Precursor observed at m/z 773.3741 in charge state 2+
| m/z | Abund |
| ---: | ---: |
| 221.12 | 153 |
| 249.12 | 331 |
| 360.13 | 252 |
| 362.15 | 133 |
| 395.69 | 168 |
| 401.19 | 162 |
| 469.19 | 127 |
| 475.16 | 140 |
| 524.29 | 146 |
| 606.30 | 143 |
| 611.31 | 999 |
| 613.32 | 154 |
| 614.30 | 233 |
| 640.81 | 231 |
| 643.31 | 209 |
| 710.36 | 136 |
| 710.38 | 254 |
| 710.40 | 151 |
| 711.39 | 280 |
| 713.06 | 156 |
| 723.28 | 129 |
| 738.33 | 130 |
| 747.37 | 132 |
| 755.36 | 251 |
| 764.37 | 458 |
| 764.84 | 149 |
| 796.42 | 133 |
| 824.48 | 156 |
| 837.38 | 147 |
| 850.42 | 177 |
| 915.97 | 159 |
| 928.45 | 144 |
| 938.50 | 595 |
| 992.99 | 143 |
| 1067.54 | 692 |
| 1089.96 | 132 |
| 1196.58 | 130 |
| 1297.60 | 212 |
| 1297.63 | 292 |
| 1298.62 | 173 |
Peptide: TFTEEDLVSYVSR
Assignment confidence: confident, 99%
Could also be: -
Mods: none; Chemical formula: C68H104N16O25; Calculated monoisotopic mass: 1544.7359 Da; Error: -1.4 ppm; Intensity explained: 47%; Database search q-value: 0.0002; Protein: Uncharacterized protein (NEF87_000115, A0ABY6HJX2); Position in protein: 2-14; Observed mass: 1544.734 Da; Order not fixed by the main ion series: T1-F2, Y10-R13
What each peak is:
y5: 611.31
y9: 1067.54
y8: 938.50
parent-H2O^2+: 764.37
b2: 249.12
y11: 1297.63
y6: 710.38
y11-NH3^2+: 640.81
y4: 524.29
y10: 1196.58
b6: 723.28

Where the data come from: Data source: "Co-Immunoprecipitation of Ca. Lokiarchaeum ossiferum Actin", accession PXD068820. Biological source: Candidatus Lokiarchaeum ossiferum. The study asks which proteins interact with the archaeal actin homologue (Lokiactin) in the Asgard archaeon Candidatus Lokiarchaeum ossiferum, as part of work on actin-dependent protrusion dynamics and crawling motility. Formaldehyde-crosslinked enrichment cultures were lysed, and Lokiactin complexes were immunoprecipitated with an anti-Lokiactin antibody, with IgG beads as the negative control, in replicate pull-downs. Sample details: material: formaldehyde-crosslinked cell lysate; treatment: IgG beads (control); extract: immunoprecipitation, on-bead digest. The sample was digested using trypsin. Instrument | timsTOF HT.